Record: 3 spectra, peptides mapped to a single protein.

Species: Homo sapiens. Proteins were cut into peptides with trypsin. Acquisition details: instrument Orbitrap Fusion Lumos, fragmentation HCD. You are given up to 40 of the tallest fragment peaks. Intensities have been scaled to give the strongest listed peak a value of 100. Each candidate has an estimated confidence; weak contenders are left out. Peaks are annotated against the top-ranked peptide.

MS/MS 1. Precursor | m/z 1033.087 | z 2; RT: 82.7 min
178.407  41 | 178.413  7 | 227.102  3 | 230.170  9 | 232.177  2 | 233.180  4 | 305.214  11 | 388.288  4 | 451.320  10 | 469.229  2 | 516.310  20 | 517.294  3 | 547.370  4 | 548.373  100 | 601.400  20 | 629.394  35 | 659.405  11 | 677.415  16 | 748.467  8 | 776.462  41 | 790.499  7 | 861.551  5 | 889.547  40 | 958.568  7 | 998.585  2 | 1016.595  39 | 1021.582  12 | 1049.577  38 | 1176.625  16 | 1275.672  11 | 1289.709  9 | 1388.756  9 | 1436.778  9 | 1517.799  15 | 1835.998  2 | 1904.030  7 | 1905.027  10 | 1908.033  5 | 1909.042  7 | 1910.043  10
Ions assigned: [(451.320, "y_1 +K(+304.21)"), (548.373, "y_2 +P"), (677.415, "y_3 +E"), (790.499, "y_4 +I"), (1016.595, "y_6 +PE"), (1176.625, "y_7 +C(+57.02)"), (1289.709, "y_8 +L"), (1436.778, "y_9 +F"), (516.310, "b_2 +(+304.21)-PN"), (629.394, "b_3 +I"), (776.462, "b_4 +F"), (889.547, "b_5 +L"), (1049.577, "b_6 +C(+57.02)"), (1275.672, "b_8 +PE"), (1388.756, "b_9 +I"), (1517.799, "b_10 +E"), (659.405, "y_3-H2O"), (998.585, "y_6-H2O"), (601.400, "a_3"), (748.467, "a_4"), (861.551, "a_5"), (1021.582, "a_6"), (227.102, "PE internal"), (469.229, "PEIE internal"), (305.214, "cleaved tag")]
Sequences that fit:
- (+304.21)-PNIFLC(+57.02)PEIEPK(+304.21)	almost certain

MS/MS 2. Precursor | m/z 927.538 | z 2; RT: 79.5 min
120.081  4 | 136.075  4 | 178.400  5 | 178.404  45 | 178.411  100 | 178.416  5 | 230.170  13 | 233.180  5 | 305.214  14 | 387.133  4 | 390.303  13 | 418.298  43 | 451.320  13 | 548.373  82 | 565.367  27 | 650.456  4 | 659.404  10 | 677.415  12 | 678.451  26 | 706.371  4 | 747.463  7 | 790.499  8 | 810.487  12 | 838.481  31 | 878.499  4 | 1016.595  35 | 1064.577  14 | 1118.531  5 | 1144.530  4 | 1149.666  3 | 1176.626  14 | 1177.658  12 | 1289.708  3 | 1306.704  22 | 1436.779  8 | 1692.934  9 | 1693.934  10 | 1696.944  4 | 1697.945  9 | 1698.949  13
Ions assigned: [(451.320, "y_1 +K(+304.21)"), (548.373, "y_2 +P"), (677.415, "y_3 +E"), (790.499, "y_4 +I"), (1016.595, "y_6 +PE"), (1176.626, "y_7 +C(+57.02)"), (1289.708, "y_8 +L"), (1436.779, "y_9 +F"), (418.298, "b_1 +(+304.21)-I"), (565.367, "b_2 +F"), (678.451, "b_3 +L"), (838.481, "b_4 +C(+57.02)"), (1064.577, "b_6 +PE"), (1177.658, "b_7 +I"), (1306.704, "b_8 +E"), (659.404, "y_3-H2O"), (390.303, "a_1"), (650.456, "a_3"), (810.487, "a_4"), (1149.666, "a_7"), (387.133, "C(+57.02)PE internal"), (120.081, "imm F"), (305.214, "cleaved tag")]
Sequences that fit:
- (+304.21)-IFLC(+57.02)PEIEPK(+304.21)	almost certain

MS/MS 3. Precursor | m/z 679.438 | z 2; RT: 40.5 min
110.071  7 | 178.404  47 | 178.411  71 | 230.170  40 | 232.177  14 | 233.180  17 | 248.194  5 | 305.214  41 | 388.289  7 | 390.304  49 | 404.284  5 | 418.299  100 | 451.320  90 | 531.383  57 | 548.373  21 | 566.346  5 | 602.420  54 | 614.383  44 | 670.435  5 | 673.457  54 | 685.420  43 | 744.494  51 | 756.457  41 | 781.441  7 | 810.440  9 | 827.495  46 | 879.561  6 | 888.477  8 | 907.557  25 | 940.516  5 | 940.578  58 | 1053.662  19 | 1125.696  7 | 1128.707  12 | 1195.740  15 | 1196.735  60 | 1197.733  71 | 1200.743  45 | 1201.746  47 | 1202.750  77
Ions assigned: [(451.320, "y_1 +K(+304.21)"), (614.383, "y_2 +Y"), (685.420, "y_3 +A"), (756.457, "y_4 +A"), (827.495, "y_5 +A"), (940.578, "y_6 +L"), (418.299, "b_1 +(+304.21)-I"), (531.383, "b_2 +L"), (602.420, "b_3 +A"), (673.457, "b_4 +A"), (744.494, "b_5 +A"), (907.557, "b_6 +Y"), (390.304, "a_1"), (879.561, "a_6"), (670.435, "parent-H2O++"), (305.214, "cleaved tag")]
Sequences that fit:
- (+304.21)-ILAAAYK(+304.21)	almost certain

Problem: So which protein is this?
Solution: SWI/SNF complex subunit SMARCC2 (SMARCC2, Q8TAQ2).

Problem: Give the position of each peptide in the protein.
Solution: ILAAAYK (93-99), PNIFLCPEIEPK (140-151), IFLCPEIEPK (142-151).

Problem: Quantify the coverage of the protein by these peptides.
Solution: 19 of the 1214 residues, or 2%.